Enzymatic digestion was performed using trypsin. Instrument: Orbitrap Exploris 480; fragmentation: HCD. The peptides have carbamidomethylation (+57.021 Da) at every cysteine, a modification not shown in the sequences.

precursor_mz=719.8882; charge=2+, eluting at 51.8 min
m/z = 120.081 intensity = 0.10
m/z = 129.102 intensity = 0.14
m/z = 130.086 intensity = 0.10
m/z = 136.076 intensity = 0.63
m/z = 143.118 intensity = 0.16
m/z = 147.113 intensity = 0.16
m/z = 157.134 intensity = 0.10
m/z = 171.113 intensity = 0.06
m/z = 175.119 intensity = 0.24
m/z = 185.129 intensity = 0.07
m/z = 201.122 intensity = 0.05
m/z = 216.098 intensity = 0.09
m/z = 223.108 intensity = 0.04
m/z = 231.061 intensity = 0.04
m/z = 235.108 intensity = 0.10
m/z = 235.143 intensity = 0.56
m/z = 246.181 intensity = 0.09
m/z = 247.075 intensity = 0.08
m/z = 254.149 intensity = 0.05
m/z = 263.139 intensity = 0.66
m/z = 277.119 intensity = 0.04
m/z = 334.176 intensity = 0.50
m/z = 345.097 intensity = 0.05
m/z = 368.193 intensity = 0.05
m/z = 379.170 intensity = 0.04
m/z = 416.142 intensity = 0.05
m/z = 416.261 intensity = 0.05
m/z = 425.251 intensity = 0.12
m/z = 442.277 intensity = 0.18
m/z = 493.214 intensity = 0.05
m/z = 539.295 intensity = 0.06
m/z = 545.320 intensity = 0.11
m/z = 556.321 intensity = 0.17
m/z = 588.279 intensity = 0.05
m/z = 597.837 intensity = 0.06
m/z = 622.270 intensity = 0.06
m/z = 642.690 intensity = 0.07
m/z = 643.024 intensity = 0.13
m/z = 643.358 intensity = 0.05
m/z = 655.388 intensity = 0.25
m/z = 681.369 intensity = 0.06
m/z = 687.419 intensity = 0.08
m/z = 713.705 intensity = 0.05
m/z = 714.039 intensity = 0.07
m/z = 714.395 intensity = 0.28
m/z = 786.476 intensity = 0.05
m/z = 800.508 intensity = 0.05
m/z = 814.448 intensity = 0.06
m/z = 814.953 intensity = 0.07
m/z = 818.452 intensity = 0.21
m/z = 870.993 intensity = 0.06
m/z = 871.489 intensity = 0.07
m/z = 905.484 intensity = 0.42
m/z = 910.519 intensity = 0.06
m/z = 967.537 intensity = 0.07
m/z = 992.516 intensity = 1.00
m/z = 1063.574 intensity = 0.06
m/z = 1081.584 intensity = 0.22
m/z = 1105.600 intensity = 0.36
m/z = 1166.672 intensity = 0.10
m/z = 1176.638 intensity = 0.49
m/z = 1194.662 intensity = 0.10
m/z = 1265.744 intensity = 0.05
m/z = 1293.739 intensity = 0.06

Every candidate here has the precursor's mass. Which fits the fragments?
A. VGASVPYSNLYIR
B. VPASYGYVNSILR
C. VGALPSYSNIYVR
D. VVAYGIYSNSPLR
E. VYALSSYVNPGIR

Answer: E, VYALSSYVNPGIR. The counts of b and y ions that match are 1 for A, 1 for B, 1 for C, 1 for D and 11 for E.

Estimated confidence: 99%
Fragment annotation:
immonium Y: 136.08
internal GI-CO: 143.12
internal AL-CO: 157.13
internal GI: 171.11
y1: 175.12
internal AL: 185.13
internal LS: 201.12
internal YA: 235.11
a2: 235.14
b2: 263.14
b3: 334.18
internal VNPG: 368.19
y4-NH3: 425.25
y4: 442.28
y5-NH3: 539.30
y5: 556.32
y6: 655.39
y7: 818.45
y8: 905.48
y9: 992.52
y10: 1105.60
y11: 1176.64
Probable second peptide in the scan: RVDVLMPVGNLVK, 2+, precursor 720.42. Ions: y1 147.11, y2 246.18, b6 714.40, b8 910.52, b9 967.54, b10 1081.58, b11 1194.66, b12 1293.74